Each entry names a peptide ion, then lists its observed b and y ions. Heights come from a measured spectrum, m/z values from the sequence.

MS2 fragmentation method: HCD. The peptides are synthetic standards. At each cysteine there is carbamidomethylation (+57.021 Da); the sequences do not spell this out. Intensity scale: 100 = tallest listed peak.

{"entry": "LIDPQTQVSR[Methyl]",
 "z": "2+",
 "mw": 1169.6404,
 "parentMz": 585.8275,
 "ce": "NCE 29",
 "data": [[189.135, 2, "y1+"], [227.175, 23, "b2+"], [276.167, 6, "y2+"], [342.202, 23, "b3+"], [366.704, 3, "y6++"], [375.235, 7, "y3+"], [415.230, 100, "y7++"], [472.743, 29, "y8++"], [503.294, 9, "y4+"], [567.314, 1, "b5+"], [604.341, 23, "y5+"], [732.400, 9, "y6+"], [829.453, 88, "y7+"], [944.480, 75, "y8+"], [1057.564, 3, "y9+"]]}

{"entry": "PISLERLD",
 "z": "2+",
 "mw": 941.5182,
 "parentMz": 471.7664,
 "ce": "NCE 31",
 "data": [[211.144, 10, "b2+"], [298.176, 3, "b3+"], [348.706, 1, "b6++"], [403.230, 5, "y3+"], [532.273, 5, "y4+"], [645.357, 8, "y5+"], [732.389, 100, "y6+"], [845.473, 30, "y7+"]]}

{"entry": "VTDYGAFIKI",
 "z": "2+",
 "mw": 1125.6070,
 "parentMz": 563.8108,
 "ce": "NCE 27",
 "data": [[132.102, 4, "y1+"], [201.123, 41, "b2+"], [260.197, 33, "y2+"], [316.150, 17, "b3+"], [373.281, 8, "y3+"], [406.239, 1, "y7++"], [479.214, 2, "b4+"], [514.277, 3, "y9++"], [520.349, 10, "y4+"], [591.386, 6, "y5+"], [607.272, 3, "b6+"], [648.408, 32, "y6+"], [754.341, 5, "b7+"], [811.471, 35, "y7+"], [867.425, 5, "b8+"], [926.498, 100, "y8+"], [1027.546, 59, "y9+"]]}

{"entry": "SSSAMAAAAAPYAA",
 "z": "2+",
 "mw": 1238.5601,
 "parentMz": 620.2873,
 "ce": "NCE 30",
 "data": [[161.092, 52, "y2+"], [324.155, 9, "y3+"], [421.208, 99, "y4+"], [464.181, 8, "b5+"], [492.245, 18, "y5+"], [535.218, 8, "b6+"], [563.282, 4, "y6+"], [606.255, 20, "b7+"], [634.320, 3, "y7+"], [677.292, 27, "b8+"], [748.329, 49, "b9+"], [819.367, 100, "b10+"], [916.419, 8, "b11+"], [1079.483, 8, "b12+"]]}

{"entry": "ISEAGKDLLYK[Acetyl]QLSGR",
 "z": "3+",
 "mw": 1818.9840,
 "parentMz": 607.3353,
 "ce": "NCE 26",
 "data": [[175.119, 2, "y1+"], [201.123, 16, "b2+"], [232.140, 7, "y2+"], [280.661, 2, "y5++"], [319.172, 21, "y3+"], [330.166, 2, "b3+"], [365.714, 11, "y6++"], [401.203, 2, "b4+"], [432.257, 25, "y4+"], [447.246, 16, "y7++"], [503.788, 4, "y8++"], [560.315, 44, "y5+"], [586.320, 2, "b6+"], [630.845, 4, "b11++"], [681.891, 4, "y11++"], [694.875, 4, "b12++"], [701.346, 4, "b7+"], [710.401, 17, "y12++"], [730.421, 32, "y6+"], [745.920, 32, "y13++"], [751.417, 1, "b13++"], [810.441, 51, "y14++"], [814.430, 17, "b8+"], [853.957, 100, "y15++"], [893.484, 29, "y7+"], [927.515, 22, "b9+"], [1006.568, 4, "y8+"], [1090.578, 9, "b10+"], [1119.652, 1, "y9+"], [1234.679, 3, "y10+"], [1260.683, 2, "b11+"]]}

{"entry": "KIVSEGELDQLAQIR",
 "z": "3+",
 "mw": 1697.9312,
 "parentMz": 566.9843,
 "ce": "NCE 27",
 "data": [[175.119, 8, "y1+"], [242.186, 3, "b2+"], [244.153, 2, "y4++"], [288.203, 10, "y2+"], [300.695, 4, "y5++"], [341.255, 15, "b3+"], [364.724, 2, "y6++"], [372.200, 2, "b7++"], [416.262, 24, "y3+"], [422.238, 2, "y7++"], [428.287, 3, "b4+"], [428.742, 2, "b8++"], [478.780, 2, "y8++"], [486.256, 6, "b9++"], [487.299, 100, "y4+"], [550.285, 7, "b10++"], [557.329, 7, "b5+"], [600.383, 50, "y5+"], [606.827, 4, "b11++"], [614.351, 4, "b6+"], [728.441, 21, "y6+"], [743.393, 44, "b7+"], [843.468, 19, "y7+"], [856.477, 18, "b8+"], [956.552, 2, "y8+"], [971.504, 17, "b9+"], [1099.563, 28, "b10+"], [1212.647, 1, "b11+"]]}

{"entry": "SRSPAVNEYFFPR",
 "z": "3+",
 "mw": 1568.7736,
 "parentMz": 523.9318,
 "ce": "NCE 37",
 "data": [[175.119, 28, "y1+"], [244.140, 3, "b2+"], [272.172, 29, "y2+"], [283.658, 1, "y4++"], [331.172, 9, "b3+"], [419.240, 40, "y3+"], [421.212, 3, "b8++"], [499.262, 75, "b5+"], [566.309, 100, "y4+"], [598.331, 36, "b6+"], [712.374, 28, "b7+"], [729.372, 47, "y5+"], [841.416, 36, "b8+"], [858.414, 17, "y6+"], [972.457, 10, "y7+"], [1004.480, 3, "b9+"]]}

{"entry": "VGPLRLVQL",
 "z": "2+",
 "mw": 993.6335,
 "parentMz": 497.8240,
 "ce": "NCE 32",
 "data": [[132.102, 27, "y1+"], [157.097, 22, "b2+"], [254.150, 3, "b3+"], [260.160, 23, "y2+"], [318.713, 11, "b6++"], [368.247, 4, "b7++"], [419.779, 37, "y7++"], [432.277, 3, "b8++"], [448.290, 3, "y8++"], [523.335, 22, "b5+"], [628.414, 18, "y5+"], [636.419, 50, "b6+"], [735.488, 81, "b7+"], [741.498, 18, "y6+"], [838.551, 50, "y7+"], [863.546, 34, "b8+"], [895.572, 100, "y8+"]]}

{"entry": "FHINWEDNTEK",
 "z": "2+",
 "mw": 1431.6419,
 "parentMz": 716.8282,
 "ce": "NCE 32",
 "data": [[147.113, 6, "y1+"], [276.155, 4, "y2+"], [285.135, 100, "b2+"], [377.203, 4, "y3+"], [398.219, 24, "b3+"], [491.246, 11, "y4+"], [512.262, 4, "b4+"], [606.273, 9, "y5+"], [643.294, 14, "y10++"], [698.341, 2, "b5+"], [735.316, 7, "y6+"], [827.383, 2, "b6+"], [921.395, 8, "y7+"], [942.410, 2, "b7+"], [1035.438, 21, "y8+"], [1056.453, 1, "b8+"], [1148.522, 23, "y9+"]]}

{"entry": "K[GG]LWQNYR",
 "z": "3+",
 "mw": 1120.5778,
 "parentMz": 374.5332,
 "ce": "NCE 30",
 "data": [[175.119, 43, "y1+"], [338.182, 32, "y2+"], [356.229, 29, "b2+"], [452.225, 81, "y3+"], [542.309, 15, "b3+"], [580.284, 100, "y4+"], [766.363, 33, "y5+"], [879.447, 5, "y6+"]]}

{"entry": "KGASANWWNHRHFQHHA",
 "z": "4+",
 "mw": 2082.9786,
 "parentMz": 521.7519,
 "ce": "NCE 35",
 "data": [[186.124, 5, "b2+"], [227.114, 100, "y2+"], [257.161, 4, "b3+"], [320.154, 4, "y5++"], [344.193, 9, "b4+"], [357.178, 5, "y8+++"], [364.173, 19, "y3+"], [388.683, 7, "y6++"], [395.192, 5, "y9+++"], [415.230, 17, "b5+"], [451.219, 1, "b8++"], [457.219, 13, "y10+++"], [466.734, 8, "y7++"], [492.231, 5, "y4+"], [508.241, 2, "b9++"], [519.245, 13, "y11+++"], [529.273, 31, "b6+"], [535.263, 25, "y8++"], [557.259, 12, "y12+++"], [574.278, 7, "b14+++"], [580.938, 6, "y13+++"], [592.284, 69, "y9++"], [609.949, 16, "y14+++"], [619.965, 10, "b15+++"], [633.628, 8, "y15+++"], [639.300, 7, "y5+"], [652.635, 26, "y16+++"], [654.821, 4, "b11++"], [685.324, 57, "y10++"], [715.352, 17, "b7+"], [723.350, 4, "b12++"], [776.359, 6, "y6+"], [778.364, 19, "y11++"], [796.885, 6, "b13++"], [835.385, 15, "y12++"], [860.914, 11, "b14++"], [870.904, 7, "y13++"], [914.420, 11, "y14++"], [929.443, 4, "b15++"]]}

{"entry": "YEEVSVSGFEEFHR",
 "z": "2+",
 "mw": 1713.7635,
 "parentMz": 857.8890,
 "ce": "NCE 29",
 "data": [[175.119, 16, "y1+"], [293.113, 59, "b2+"], [312.178, 7, "y2+"], [422.156, 57, "b3+"], [459.246, 10, "y3+"], [504.730, 4, "y8++"], [521.224, 11, "b4+"], [588.289, 10, "y4+"], [597.781, 5, "y10++"], [608.256, 6, "b5+"], [647.315, 4, "y11++"], [711.836, 6, "y12++"], [717.331, 10, "y5+"], [776.357, 3, "y13++"], [864.400, 9, "y6+"], [921.421, 39, "y7+"], [1008.453, 100, "y8+"], [1107.522, 33, "y9+"], [1194.554, 89, "y10+"], [1293.622, 21, "y11+"], [1422.665, 13, "y12+"]]}